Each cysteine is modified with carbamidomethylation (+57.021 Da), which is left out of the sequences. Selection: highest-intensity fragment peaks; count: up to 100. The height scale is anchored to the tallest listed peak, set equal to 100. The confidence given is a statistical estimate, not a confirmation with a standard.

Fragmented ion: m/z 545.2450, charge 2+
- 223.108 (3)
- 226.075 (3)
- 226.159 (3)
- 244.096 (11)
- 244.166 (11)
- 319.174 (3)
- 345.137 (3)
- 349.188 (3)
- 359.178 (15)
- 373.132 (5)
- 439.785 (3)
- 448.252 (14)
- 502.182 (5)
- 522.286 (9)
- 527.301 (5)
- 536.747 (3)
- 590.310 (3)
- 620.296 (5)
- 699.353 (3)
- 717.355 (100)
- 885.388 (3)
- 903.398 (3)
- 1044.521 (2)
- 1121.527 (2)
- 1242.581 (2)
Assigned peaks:
349.19 → y3
448.25 → y4
620.30 → y6
717.36 → y7
359.18 → y7^2+
244.10 → b3
373.13 → b4
699.35 → y7-18
Best candidate: DAGEPGDVSSR
P(correct): 99%
Elemental formula: C42H68N14O20 | Calculated monoisotopic mass: 1088.4734 Da | Precursor mass error: +1.8 ppm | Intensity explained: 70% | Bonds covered: 5 of 10 | Protein: Acetyl-CoA acyltransferase 1 (acaa1, A0A8C7SQB8) | Precursor neutral mass: 1088.475 Da

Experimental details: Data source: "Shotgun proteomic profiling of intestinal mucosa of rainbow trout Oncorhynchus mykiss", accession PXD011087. This one is from Oncorhynchus mykiss. Conditions of this sample: material: posterior intestinal mucosa; treatment: Yersinia ruckeri biotype 1 (CSF007-82) bath exposure; time: 3 days post exposure; extract: FASP tryptic digest. The digesting enzyme was trypsin. Which instrument? TripleTOF 5600.